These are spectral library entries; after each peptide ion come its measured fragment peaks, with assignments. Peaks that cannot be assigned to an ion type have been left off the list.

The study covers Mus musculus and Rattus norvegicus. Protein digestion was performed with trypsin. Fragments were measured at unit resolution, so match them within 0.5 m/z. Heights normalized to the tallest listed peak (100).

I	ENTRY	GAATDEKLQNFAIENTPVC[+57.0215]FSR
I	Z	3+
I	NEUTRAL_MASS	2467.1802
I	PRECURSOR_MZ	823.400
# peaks
765.30|100 [y6]
852.62|50 [b16^2]
962.24|42 [y16^2]
766.46|34 [y6 M+1]
723.54|30 [y18^3]
980.49|29 [y8]
866.33|27 [y7]
1109.49|24 [y9]
623.74|21 [b12^2]
569.23|19 [y4]
867.49|16 [y7 M+1]
1204.59|16 [y10-H2O]
1028.45|13 [b10]
1026.92|13 [y17^2]
1110.43|12 [y9 M+1]
680.30|12 [b13^2]
$$$$
Probability correct: 0.99

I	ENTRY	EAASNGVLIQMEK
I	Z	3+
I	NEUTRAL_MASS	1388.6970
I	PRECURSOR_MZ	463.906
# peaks
381.17|100 [y6^2]
761.35|90 [y6]
648.27|64 [y5]
535.21|63 [y4]
530.16|50 [b6]
611.27|41 [b7-H2O]
550.87|35 [y10-H2O^2]
629.20|28 [b7]
430.81|22 [y7^2]
407.16|21 [y3]
595.39|18 [y11^2]
428.22|17 [b9^2]
559.78|13 [y10^2]
557.78|12 [b11^2]
612.41|11 [b7-H2O M+1]
742.31|10 [b8]
518.21|10 [y4-NH3]
516.34|10 [y9^2]
$$$$
Probability correct: 0.99